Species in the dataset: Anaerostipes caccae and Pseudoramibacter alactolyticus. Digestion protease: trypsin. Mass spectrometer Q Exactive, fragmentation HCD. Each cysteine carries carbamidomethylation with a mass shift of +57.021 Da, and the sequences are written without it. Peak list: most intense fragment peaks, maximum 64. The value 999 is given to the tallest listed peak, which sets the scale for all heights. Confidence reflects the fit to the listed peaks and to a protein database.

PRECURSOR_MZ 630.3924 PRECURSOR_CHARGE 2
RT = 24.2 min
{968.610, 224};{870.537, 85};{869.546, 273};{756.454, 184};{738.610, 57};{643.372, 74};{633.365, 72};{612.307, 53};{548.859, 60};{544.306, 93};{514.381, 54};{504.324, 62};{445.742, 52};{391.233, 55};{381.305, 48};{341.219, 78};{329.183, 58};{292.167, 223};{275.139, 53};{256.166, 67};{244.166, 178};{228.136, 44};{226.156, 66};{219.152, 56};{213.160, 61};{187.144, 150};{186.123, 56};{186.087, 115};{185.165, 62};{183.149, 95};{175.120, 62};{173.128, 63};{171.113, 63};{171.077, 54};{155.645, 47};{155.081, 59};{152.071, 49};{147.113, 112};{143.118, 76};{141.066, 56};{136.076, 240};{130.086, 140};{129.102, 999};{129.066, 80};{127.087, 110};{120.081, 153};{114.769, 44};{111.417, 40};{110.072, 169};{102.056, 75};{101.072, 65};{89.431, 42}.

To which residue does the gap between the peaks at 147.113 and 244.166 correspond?
It works out to 97.053, which fits proline (P) (residue mass 97.053).

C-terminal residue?
Lysine (K)

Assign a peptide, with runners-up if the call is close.
YKVILVTQAPK (very high, 99%)

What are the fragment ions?
* 147.113 = y1
* 244.166 = y2
* 544.306 = y5
* 643.372 = y6
* 756.454 = y7
* 869.546 = y8
* 968.610 = y9
* 548.859 = y10++
* 292.167 = b2
* 391.233 = b3
* 504.324 = b4
* 129.102 = y1-H2O
* 130.086 = y1-NH3
* 226.156 = y2-H2O
* 275.139 = b2-NH3
* 329.183 = VTQ internal
* 101.072 = imm. Q
* 136.076 = imm. Y

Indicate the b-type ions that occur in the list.
b2, b3 and b4.

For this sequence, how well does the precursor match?
Calculated m/z 630.3897 implies an error of +4.2 ppm.